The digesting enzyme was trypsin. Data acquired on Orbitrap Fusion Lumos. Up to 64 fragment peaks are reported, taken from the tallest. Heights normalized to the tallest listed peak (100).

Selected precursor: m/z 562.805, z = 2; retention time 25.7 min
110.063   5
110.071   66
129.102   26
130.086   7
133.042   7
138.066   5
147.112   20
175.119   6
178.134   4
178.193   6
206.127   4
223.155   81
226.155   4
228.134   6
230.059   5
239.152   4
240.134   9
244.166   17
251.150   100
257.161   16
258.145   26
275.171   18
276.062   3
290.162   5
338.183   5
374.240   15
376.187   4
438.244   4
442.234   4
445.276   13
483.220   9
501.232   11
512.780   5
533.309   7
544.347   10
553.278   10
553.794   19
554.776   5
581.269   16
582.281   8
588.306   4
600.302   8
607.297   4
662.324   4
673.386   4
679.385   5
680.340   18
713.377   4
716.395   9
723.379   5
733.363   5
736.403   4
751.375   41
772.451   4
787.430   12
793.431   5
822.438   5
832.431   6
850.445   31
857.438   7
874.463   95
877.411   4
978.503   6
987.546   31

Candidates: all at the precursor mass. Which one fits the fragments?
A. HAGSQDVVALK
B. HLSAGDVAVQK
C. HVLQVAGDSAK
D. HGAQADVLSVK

B.

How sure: high
Peak annotations: imm(H) (110.071), y1-H2O (129.102), y1-NH3 (130.086), y1 (147.112), a2 (223.155), VQ internal (228.134), b2 (251.150), y2-H2O (257.161), y2-NH3 (258.145), y2 (275.171), b3 (338.183), y3 (374.240), b8^2 (376.187), y4 (445.276), y5 (544.347), precursor-H2O^2 (553.794), b6 (581.269), b7-H2O (662.324), b7 (680.340), y7 (716.395), a8 (723.379), b8-H2O (733.363), b8 (751.375), y8 (787.430), b9-H2O (832.431), b9 (850.445), y9-NH3 (857.438), y9 (874.463), b10 (978.503), y10 (987.546)